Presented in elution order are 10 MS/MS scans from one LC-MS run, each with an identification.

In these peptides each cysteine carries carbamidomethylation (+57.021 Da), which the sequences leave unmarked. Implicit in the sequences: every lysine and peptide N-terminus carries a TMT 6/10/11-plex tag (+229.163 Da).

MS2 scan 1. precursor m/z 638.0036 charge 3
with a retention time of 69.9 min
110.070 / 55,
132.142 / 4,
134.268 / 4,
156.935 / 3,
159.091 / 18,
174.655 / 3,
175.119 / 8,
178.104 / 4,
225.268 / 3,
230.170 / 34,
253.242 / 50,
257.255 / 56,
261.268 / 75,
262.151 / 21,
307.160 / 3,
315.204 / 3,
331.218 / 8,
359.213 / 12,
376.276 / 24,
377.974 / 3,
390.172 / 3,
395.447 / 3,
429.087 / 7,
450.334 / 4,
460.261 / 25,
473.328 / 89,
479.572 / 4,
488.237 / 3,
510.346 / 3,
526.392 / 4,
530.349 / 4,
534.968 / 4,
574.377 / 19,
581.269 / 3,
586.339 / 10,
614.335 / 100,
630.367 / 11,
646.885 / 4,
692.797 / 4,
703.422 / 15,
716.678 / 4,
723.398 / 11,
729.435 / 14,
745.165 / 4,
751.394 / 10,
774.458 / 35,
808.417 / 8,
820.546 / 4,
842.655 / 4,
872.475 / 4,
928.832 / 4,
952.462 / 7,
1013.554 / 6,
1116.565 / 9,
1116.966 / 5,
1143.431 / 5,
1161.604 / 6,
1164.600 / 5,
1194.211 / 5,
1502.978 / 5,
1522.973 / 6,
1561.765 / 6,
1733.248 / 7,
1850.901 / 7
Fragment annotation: [(110.070, "H immonium"), (159.091, "W immonium"), (230.170, "tag ion"), (331.218, "a1"), (359.213, "b1"), (376.276, "y1"), (460.261, "b2"), (473.328, "y2"), (574.377, "y3"), (586.339, "a4"), (614.335, "b4"), (703.422, "y4"), (723.398, "a5"), (751.394, "b5"), (774.458, "y5"), (808.417, "b6"), (952.462, "b8"), (1161.604, "y9")]
Possible sequences:
1. ETPGHGSGWAETPK [99%]
Bonds covered: 11 of 13

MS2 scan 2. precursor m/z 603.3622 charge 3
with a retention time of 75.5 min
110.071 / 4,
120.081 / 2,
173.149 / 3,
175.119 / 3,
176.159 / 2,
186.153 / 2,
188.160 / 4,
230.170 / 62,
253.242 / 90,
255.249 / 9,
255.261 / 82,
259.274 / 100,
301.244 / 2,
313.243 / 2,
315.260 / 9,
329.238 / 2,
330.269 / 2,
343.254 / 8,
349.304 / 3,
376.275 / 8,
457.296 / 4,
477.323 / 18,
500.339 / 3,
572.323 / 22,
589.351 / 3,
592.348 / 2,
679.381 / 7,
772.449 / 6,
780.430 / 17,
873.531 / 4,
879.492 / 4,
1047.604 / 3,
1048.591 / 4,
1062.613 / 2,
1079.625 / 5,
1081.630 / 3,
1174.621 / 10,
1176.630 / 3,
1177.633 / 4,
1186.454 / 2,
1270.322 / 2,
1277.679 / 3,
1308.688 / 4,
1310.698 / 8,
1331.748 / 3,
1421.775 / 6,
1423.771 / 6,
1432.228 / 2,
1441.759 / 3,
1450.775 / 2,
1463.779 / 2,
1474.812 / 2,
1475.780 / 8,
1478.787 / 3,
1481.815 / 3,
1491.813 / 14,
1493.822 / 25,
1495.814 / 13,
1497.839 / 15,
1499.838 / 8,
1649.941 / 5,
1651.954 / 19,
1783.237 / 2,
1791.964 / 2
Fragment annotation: [(230.170, "tag ion"), (315.260, "a1"), (343.254, "b1"), (376.275, "y1"), (457.296, "b2"), (477.323, "y2"), (572.323, "b3"), (592.348, "y3"), (679.381, "y4"), (780.430, "y5"), (879.492, "y6"), (1331.748, "b8")]
Possible sequences:
1. INDKVTSDTK [90%]
Bonds covered: 9 of 9

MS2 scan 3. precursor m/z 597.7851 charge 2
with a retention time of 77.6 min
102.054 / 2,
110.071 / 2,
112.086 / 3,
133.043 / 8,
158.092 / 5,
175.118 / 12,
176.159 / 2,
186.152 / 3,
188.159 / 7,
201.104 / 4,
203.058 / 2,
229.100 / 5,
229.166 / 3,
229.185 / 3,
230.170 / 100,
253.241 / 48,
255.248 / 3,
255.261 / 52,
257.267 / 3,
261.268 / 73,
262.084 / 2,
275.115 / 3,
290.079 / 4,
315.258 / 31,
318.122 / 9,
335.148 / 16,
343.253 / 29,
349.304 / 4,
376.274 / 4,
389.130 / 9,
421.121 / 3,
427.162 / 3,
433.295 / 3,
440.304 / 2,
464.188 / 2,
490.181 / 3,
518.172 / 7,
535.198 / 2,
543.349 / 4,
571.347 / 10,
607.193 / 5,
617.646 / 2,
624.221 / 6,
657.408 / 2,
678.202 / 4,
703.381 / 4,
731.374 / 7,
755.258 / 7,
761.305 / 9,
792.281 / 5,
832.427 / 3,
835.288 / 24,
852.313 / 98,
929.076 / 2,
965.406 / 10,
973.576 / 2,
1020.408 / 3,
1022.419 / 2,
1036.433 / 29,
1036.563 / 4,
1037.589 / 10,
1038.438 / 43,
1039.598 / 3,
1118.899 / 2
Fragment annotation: [(102.054, "E immonium"), (112.086, "R-NH3 immonium"), (133.043, "C(cam) immonium"), (158.092, "y1-NH3"), (175.118, "y1"), (230.170, "tag ion"), (315.258, "a1"), (318.122, "y2-NH3"), (335.148, "y2"), (343.253, "b1"), (389.130, "int. PMC"), (421.121, "int. MCE"), (440.304, "b2"), (464.188, "y3"), (518.172, "int. PMCE"), (543.349, "a3"), (571.347, "b3"), (607.193, "y4-NH3"), (624.221, "y4"), (678.202, "int. PMCEC"), (703.381, "a4"), (731.374, "b4"), (755.258, "y5"), (835.288, "y6-NH3"), (852.313, "y6")]
Possible sequences:
1. IPMCECR [99%]
Bonds covered: 6 of 6

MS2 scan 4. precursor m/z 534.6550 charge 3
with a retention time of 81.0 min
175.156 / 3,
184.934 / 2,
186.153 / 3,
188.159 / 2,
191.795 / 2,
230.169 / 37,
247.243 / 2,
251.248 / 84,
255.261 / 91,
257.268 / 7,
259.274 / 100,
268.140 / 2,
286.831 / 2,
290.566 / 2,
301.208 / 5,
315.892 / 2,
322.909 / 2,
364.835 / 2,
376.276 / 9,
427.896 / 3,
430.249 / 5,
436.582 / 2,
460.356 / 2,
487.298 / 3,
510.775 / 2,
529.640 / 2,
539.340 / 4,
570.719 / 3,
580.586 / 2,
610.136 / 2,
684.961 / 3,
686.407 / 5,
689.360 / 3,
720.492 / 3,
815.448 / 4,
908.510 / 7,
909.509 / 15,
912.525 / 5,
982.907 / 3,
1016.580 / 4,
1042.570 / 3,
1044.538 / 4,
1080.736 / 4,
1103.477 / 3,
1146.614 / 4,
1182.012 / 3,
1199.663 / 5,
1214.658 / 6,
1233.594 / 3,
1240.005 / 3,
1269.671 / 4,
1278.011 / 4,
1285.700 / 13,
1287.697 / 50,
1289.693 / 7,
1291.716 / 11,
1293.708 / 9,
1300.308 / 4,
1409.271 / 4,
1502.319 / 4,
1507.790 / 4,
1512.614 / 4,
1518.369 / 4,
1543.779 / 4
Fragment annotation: [(230.169, "tag ion"), (301.208, "b1"), (376.276, "y1"), (430.249, "b2"), (539.340, "y2"), (686.407, "y3"), (815.448, "y4")]
Possible sequences:
1. AEKEFYK [90%]
Bonds covered: 6 of 6

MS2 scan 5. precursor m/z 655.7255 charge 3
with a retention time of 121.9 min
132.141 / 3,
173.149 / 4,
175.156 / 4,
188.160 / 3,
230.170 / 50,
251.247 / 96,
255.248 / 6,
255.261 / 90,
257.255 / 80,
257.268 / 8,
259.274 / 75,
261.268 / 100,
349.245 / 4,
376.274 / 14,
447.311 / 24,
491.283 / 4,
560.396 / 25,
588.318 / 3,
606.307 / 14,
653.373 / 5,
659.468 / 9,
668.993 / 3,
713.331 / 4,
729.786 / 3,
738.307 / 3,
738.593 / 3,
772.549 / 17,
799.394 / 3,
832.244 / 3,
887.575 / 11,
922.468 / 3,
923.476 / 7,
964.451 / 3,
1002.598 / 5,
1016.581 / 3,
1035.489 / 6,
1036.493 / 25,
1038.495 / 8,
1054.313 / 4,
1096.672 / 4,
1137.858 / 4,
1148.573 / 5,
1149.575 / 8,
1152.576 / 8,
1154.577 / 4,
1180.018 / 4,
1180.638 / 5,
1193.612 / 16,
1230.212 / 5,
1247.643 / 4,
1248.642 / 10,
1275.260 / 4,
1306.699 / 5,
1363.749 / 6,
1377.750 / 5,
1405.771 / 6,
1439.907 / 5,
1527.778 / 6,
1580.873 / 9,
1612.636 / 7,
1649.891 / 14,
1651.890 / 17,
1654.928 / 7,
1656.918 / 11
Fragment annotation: [(230.170, "tag ion"), (349.245, "a1"), (376.274, "y1"), (447.311, "y2"), (491.283, "b2"), (560.396, "y3"), (606.307, "b3"), (659.468, "y4"), (772.549, "y5"), (887.575, "y6"), (1002.598, "y7"), (1193.612, "b6"), (1306.699, "b7"), (1405.771, "b8")]
Possible sequences:
1. FNDKDDIVIAK [99%]
Bonds covered: 9 of 10

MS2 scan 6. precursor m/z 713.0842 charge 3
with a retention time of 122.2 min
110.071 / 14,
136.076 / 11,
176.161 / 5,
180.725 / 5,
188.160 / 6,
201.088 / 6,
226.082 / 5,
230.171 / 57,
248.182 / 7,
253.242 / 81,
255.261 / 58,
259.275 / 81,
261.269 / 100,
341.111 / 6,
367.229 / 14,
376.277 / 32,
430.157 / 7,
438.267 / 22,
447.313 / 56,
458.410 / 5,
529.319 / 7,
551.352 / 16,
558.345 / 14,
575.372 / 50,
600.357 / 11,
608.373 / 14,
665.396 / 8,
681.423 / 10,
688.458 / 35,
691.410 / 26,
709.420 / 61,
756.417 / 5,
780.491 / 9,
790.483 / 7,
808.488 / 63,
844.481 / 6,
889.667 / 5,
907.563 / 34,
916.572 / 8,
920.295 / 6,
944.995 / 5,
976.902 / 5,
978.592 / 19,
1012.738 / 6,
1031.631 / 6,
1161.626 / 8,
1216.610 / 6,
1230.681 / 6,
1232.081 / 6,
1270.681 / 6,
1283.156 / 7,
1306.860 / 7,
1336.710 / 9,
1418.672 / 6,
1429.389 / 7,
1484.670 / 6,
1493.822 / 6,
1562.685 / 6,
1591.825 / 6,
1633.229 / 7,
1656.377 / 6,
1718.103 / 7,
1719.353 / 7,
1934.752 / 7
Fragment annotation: [(110.071, "H immonium"), (201.088, "int. AE"), (230.171, "tag ion"), (367.229, "b1"), (376.277, "y1"), (430.157, "int. AEND"), (438.267, "b2"), (447.313, "y2"), (551.352, "b3"), (558.345, "y3-NH3"), (575.372, "y3"), (608.373, "b4"), (681.423, "a5"), (688.458, "y4"), (691.410, "b5-H2O"), (709.420, "b5"), (780.491, "a6"), (790.483, "b6-H2O"), (808.488, "b6"), (907.563, "b7"), (916.572, "y6"), (978.592, "b8"), (1230.681, "y9"), (1336.710, "b11")]
Possible sequences:
1. HALGTVVAENDILQAK [99%]
Bonds covered: 14 of 15

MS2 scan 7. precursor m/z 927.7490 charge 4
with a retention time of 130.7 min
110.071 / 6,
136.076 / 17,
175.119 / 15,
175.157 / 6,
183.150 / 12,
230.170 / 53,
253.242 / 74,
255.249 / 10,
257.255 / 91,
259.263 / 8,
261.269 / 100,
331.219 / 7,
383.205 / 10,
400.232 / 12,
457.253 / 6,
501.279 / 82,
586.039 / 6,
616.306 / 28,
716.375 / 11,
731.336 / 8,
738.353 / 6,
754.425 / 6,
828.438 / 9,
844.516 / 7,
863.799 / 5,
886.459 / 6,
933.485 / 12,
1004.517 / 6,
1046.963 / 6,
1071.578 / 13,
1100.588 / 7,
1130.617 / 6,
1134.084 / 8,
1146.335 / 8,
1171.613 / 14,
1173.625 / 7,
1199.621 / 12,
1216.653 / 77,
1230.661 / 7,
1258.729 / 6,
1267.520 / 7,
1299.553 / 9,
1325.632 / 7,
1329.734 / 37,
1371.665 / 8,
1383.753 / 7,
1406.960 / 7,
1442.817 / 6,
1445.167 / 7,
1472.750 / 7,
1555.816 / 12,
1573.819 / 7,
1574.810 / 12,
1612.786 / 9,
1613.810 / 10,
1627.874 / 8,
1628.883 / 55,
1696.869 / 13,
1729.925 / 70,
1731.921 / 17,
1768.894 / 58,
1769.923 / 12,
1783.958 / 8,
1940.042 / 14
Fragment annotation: [(136.076, "Y immonium"), (175.119, "y1"), (230.170, "tag ion"), (331.219, "b1"), (383.205, "y3-NH3"), (400.232, "y3"), (501.279, "y4"), (616.306, "y5"), (731.336, "y6"), (933.485, "b13²⁺"), (1071.578, "y7-NH3"), (1100.588, "y18-NH3²⁺"), (1199.621, "y9-NH3"), (1216.653, "y9"), (1329.734, "y10"), (1442.817, "y11"), (1628.883, "y13"), (1729.925, "y14"), (1768.894, "b12"), (1940.042, "y16")]
Possible sequences:
1. TLSNSKDEGTYNPITGELIGAKDDTPQR [90%]
Bonds covered: 13 of 27

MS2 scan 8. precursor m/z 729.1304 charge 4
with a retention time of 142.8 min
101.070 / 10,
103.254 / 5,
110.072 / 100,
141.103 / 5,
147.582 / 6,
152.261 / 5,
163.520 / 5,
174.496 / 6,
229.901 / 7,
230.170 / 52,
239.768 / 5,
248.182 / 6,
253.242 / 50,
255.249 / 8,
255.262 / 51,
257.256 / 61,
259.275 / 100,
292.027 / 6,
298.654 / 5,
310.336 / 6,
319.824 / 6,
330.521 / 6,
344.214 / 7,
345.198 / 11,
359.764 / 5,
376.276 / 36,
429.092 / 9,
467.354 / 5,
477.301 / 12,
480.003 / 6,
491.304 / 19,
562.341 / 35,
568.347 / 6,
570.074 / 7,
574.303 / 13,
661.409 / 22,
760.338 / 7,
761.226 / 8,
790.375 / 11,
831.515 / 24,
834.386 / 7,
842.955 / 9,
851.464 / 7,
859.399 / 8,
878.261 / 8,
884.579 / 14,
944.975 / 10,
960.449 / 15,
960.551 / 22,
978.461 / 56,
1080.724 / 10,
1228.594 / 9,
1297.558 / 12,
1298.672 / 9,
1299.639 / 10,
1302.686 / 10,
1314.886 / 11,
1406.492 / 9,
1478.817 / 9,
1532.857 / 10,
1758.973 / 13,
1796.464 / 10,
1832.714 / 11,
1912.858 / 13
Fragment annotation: [(101.070, "Q immonium"), (110.072, "H immonium"), (230.170, "tag ion"), (344.214, "b1"), (376.276, "y1"), (491.304, "y2"), (562.341, "y3"), (574.303, "b3"), (661.409, "y4"), (790.375, "b5"), (831.515, "y6"), (859.399, "b6-H2O"), (960.449, "b7-H2O"), (960.551, "y7"), (978.461, "b7"), (1228.594, "b9"), (1299.639, "b10")]
Possible sequences:
1. NETTDSTHLAEFHQIEGLVADK [99%]
Bonds covered: 12 of 21

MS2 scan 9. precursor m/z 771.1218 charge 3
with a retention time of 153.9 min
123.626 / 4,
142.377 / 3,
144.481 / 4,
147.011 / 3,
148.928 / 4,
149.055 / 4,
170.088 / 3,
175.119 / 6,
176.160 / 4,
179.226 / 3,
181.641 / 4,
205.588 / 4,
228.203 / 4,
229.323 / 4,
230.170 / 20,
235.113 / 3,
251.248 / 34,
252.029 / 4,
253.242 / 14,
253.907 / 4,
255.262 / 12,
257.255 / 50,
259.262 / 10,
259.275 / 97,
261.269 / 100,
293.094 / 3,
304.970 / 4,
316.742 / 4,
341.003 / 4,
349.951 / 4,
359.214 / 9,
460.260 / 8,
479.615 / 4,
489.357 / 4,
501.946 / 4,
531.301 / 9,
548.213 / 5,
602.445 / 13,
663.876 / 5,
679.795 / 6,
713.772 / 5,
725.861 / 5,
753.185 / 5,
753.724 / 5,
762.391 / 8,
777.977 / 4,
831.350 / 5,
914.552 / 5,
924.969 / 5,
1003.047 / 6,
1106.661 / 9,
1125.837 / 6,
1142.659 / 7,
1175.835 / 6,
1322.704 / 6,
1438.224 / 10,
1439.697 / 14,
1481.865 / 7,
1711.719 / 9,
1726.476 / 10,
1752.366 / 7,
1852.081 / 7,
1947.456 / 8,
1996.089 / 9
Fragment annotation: [(230.170, "tag ion"), (359.214, "b1"), (460.260, "b2"), (489.357, "y2"), (531.301, "b3"), (602.445, "y3"), (1106.661, "y7"), (1852.081, "y12")]
Possible sequences:
1. ETAPYGKDFEIILK [90%]
Bonds covered: 6 of 13

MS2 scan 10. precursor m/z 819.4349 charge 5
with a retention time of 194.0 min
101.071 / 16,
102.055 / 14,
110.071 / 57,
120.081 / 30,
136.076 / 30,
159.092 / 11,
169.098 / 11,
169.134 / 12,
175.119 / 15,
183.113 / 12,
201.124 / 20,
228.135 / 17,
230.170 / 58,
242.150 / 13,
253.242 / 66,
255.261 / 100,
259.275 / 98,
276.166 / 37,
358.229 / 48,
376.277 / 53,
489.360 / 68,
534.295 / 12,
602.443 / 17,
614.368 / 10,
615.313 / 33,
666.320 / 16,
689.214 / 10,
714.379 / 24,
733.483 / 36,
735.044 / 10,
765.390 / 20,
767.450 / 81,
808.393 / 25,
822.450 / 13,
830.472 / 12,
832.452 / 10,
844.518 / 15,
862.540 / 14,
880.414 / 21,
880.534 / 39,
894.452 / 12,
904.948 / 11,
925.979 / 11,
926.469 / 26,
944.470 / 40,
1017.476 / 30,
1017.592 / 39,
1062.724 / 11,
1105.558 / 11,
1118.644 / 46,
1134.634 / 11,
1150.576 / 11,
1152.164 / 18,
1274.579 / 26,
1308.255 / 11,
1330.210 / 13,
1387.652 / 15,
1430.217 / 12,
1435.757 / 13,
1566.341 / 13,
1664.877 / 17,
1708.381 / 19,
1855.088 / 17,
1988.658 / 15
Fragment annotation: [(102.055, "E immonium"), (110.071, "H immonium"), (120.081, "F immonium"), (136.076, "Y immonium"), (169.098, "int. AP"), (183.113, "int. VT-H2O"), (201.124, "int. VT"), (228.135, "int. NL"), (230.170, "tag ion"), (358.229, "b2"), (376.277, "y1"), (489.360, "y2"), (615.313, "b4"), (714.379, "b5"), (767.450, "y4"), (880.534, "y5"), (926.469, "b7-H2O"), (944.470, "b7"), (1017.592, "y6"), (1118.644, "y7"), (1566.341, "y26-H2O²⁺"), (1664.877, "b14")]
Possible sequences:
1. GAPCVTEVPDRPVGEGPPFNLTVNEITHLYDLK [90%]
Bonds covered: 11 of 32

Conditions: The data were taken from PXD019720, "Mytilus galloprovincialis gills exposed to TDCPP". Sample source (organism): Mytilus galloprovincialis. The sample: run type: fraction series; material: gills; mixed conditions: control, solvent control (acetone) and TDCPP 10 µg/L at 7 and 28 days; extract: high pH reversed-phase peptide fraction; fraction: fraction 5. The protease here was trypsin. MS/MS acquired on LTQ Orbitrap Elite.